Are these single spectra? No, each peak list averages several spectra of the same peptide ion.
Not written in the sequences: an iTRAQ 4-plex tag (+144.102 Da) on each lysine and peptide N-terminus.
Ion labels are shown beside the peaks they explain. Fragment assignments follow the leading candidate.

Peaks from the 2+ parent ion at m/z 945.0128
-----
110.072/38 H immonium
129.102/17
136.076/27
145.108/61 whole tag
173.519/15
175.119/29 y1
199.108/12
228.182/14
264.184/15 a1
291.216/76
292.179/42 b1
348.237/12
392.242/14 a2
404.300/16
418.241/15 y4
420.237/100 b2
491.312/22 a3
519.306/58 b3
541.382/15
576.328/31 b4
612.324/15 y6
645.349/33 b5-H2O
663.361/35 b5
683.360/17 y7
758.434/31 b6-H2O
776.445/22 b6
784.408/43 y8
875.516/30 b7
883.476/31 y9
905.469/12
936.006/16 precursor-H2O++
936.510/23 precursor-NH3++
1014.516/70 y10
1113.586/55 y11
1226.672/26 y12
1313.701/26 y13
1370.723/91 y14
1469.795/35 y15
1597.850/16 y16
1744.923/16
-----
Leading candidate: FQVGSLVMVTAGHSVGR
Confidence: 99%
Theoretical neutral mass: 1888.0111 Da
Order taken from the database: G12-H13, S14-G16

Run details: Species of origin: Plasmodium falciparum. Spectra were acquired by HCD fragmentation.